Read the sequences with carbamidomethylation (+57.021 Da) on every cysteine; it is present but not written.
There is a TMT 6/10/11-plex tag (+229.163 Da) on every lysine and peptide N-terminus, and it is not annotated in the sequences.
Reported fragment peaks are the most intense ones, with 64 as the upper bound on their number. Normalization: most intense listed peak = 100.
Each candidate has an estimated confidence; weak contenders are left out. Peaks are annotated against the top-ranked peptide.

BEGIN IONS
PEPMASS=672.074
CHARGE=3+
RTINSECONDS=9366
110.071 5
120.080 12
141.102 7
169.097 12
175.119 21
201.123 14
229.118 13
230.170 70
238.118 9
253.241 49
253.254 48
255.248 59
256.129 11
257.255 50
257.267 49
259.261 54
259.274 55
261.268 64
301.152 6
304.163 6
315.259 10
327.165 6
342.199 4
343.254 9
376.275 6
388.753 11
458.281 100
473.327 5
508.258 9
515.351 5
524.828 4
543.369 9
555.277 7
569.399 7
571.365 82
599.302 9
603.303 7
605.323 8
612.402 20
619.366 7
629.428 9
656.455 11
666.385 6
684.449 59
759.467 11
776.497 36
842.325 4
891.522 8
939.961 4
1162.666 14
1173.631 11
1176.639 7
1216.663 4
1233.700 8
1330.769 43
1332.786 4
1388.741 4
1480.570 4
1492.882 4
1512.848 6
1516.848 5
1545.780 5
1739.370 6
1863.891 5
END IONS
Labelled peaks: 120.08 = Imm-F, 175.12 = y1, 230.17 = intact tag, 238.12 = internal-PAS-H2O, 256.13 = internal-PAS, 315.26 = a1, 327.17 = internal-PASA, 342.20 = internal-DLI, 343.25 = b1, 388.75 = y4²⁺, 458.28 = b2, 515.35 = y2-NH3, 543.37 = a3, 555.28 = internal-PASALD, 571.37 = b3, 612.40 = y3-NH3, 629.43 = y3, 656.46 = a4, 684.45 = b4, 759.47 = y4-NH3, 776.50 = y4, 891.52 = y5, 1162.67 = y8, 1330.77 = y10
Leading candidate: LDLIPASALDFPKR (0.99)
PTMs: only the fixed ones
Formula: C88[13C]8H158N20[15N]2O24
Bonds covered: 9 of 13
Source protein: Methyltransferase type 11 domain-containing protein (MGAL_10B049670, A0A8B6H7Z8)
Protein positions: 67-80
Species: Mytilus galloprovincialis
Neutral mass: 2013.200 Da

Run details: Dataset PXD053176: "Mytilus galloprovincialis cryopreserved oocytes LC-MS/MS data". The sample analysed here came from Mytilus galloprovincialis. Sample conditions: material: oocytes; multiplexed conditions: seawater control, DMSO 1.5 M, ethylene glycol 1.5 M, each cryoprotectant with flash freezing or monitored slow freezing; fraction: 7. Protease: trypsin. The spectra were recorded on LTQ Orbitrap Elite.